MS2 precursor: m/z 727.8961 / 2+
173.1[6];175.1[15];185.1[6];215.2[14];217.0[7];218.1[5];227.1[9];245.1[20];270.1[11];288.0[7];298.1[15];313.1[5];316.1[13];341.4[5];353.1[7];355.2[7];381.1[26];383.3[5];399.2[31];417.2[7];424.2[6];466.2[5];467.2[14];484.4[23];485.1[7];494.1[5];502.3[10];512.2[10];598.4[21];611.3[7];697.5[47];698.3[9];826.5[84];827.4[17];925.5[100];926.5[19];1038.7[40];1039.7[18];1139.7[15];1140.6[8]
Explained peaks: 175.1 = y1 +R | 484.4 = y4 +PLV | 598.4 = y5 +N | 697.5 = y6 +V | 826.5 = y7 +E | 925.5 = y8 +V | 1038.7 = y9 +L | 1139.7 = y10 +T | 245.1 = b2 +ED | 316.1 = b3 +A | 417.2 = b4 +T | 466.2 = y4-H2O | 467.2 = y4-NH3 | 227.1 = b2-H2O | 298.1 = b3-H2O | 399.2 = b4-H2O | 512.2 = b5-H2O | 611.3 = b6-H2O | 217.0 = a2 | 288.0 = a3 | 502.3 = a5 | 698.3 = y6 iso1 | 827.4 = y7 iso1 | 926.5 = y8 iso1 | 1039.7 = y9 iso1 | 1140.6 = y10 iso1
Hits:
  EDATLVEVNPLVR (prob. 99%)
Calculated mass: 1453.7777 Da | Mass error: -0.0 ppm | Matched intensity: 83% | Bond coverage: 9 of 12 | Order taken from the database: E1-D2, P10-V12

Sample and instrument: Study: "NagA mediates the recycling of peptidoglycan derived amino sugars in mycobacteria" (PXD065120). The sample was prepared from Mycolicibacterium smegmatis. Conditions of this sample: material: whole cells; medium: Middlebrook 7H9; time: mid-exponential phase (OD600 0.8); genotype: nagA deletion mutant. The peptides come from proteins digested with trypsin. Instrument: Orbitrap Fusion. The fragment scans are low resolution (about ±0.5 m/z).